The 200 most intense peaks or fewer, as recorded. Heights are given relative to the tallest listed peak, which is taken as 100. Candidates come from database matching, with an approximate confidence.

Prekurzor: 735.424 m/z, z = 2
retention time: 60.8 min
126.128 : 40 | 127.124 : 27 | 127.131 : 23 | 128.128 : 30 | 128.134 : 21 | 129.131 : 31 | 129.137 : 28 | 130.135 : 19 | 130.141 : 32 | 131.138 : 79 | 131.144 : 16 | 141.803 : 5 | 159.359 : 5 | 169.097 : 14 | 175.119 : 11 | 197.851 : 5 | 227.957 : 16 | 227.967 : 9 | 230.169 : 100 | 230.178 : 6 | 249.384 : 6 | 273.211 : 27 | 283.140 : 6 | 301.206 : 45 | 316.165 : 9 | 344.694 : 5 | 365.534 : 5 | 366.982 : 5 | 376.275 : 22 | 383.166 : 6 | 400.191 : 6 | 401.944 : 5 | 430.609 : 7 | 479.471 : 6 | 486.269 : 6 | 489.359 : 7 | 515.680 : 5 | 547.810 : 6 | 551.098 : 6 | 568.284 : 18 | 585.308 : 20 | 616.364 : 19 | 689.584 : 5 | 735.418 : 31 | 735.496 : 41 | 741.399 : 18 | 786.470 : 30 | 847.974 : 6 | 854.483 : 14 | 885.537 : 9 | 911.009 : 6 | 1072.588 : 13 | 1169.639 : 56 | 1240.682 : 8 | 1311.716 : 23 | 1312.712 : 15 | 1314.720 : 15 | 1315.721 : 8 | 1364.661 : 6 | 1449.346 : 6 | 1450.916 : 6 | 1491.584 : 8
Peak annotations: 126.128: reporter ion | 127.124: reporter ion | 127.131: reporter ion | 128.128: reporter ion | 128.134: reporter ion | 129.131: reporter ion | 129.137: reporter ion | 130.135: reporter ion | 130.141: reporter ion | 131.138: reporter ion | 131.144: reporter ion | 169.097: internal-PA | 175.119: y1 | 230.169: tag ion | 273.211: a1 | 283.140: internal-PAN | 301.206: b1 | 316.165: internal-PAF | 400.191: y3-NH3 | 486.269: internal-PAFLG | 568.284: y5-NH3 | 585.308: y5 | 616.364: b4 | 735.418: prec(2+) | 741.399: y7 | 786.470: b6 | 854.483: y8 | 885.537: b7 | 1072.588: y10 | 1169.639: y11
Plausible peptides:
#1 (+229.16)-APAFLGVPANQR (99%)
Modifications: a TMT 6/10/11-plex tag on the N-terminus; Calculated mass: 1468.8353 Da; Matched intensity: 73%; Bond coverage: 7 of 11; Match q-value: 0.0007; Taxon: Drosophila melanogaster; Precursor neutral mass: 1468.833 Da

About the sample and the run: Source species: Drosophila melanogaster. Protein digestion was performed with trypsin. The measurements used Orbitrap Fusion as the mass spectrometer and HCD for fragmentation.